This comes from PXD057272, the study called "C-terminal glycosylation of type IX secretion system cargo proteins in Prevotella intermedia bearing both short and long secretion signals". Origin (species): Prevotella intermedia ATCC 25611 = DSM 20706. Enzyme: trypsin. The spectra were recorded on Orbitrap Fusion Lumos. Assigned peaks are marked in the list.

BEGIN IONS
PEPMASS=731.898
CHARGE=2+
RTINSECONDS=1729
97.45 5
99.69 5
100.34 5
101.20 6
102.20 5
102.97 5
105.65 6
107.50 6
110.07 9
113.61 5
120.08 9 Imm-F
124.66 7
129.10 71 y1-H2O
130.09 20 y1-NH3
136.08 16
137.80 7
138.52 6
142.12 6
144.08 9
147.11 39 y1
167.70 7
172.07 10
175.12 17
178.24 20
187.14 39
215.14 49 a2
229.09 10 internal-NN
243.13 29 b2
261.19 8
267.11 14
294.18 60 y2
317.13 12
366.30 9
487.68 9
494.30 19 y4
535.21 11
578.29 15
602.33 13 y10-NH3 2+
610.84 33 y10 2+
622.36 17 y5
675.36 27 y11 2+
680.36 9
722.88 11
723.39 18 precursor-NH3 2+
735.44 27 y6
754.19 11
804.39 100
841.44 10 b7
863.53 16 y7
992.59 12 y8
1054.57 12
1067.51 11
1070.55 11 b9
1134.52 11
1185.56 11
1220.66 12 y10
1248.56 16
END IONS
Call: LENNEKLQTVFK (99%)
Modified residues: none
Chemical formula: C65H107N17O21
Monoisotopic mass: 1461.7827 Da
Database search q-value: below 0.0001